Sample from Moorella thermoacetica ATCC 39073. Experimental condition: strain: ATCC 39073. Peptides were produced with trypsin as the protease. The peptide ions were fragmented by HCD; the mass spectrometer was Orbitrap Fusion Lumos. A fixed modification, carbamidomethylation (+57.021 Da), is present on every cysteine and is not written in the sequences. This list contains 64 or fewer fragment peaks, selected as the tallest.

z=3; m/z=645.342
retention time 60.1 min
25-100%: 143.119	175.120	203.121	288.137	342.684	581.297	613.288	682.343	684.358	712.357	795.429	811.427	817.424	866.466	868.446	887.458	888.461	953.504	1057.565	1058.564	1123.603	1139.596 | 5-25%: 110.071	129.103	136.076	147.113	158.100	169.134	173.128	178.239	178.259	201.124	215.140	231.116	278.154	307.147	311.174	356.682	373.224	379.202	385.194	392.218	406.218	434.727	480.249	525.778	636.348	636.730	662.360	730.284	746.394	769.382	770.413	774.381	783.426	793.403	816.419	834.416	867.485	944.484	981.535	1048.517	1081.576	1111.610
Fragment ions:
  129.10 y_1-H2O
  147.11 y_1
  173.13 int. LS-CO
  201.12 int. LS
  215.14 int. LT
  278.15 y_2
  307.15 b_5²⁺
  356.68 b_6²⁺
  379.20 y_3
  406.22 b_7²⁺
  434.73 b_8²⁺
  480.25 y_4
  525.78 b_10-H2O²⁺
  581.30 y_5
  613.29 b_5
  682.34 y_6
  684.36 a_6
  712.36 b_6
  783.43 a_7
  795.43 y_7
  811.43 b_7
  866.47 y_8
  868.45 b_8
  953.50 y_9
  981.54 b_9
  1111.61 a_11
  1123.60 y_11
  1139.60 b_11
Peptide call: ACRPQVVGLSALTTTTMK (confidence 90%)
Mods: only the fixed ones | Elemental formula: C81H144N24O26S2 | Theoretical neutral mass: 1933.0125 Da | Matched intensity: 54% | Bond coverage: 13 of 17
Probable co-eluting peptide: MVGIAANELVDR, charge 2, m/z 644.34; its peaks: y_1 175.12, b_2 231.12, b_3 288.14, y_7 816.42, y_8 887.46, y_10 1057.57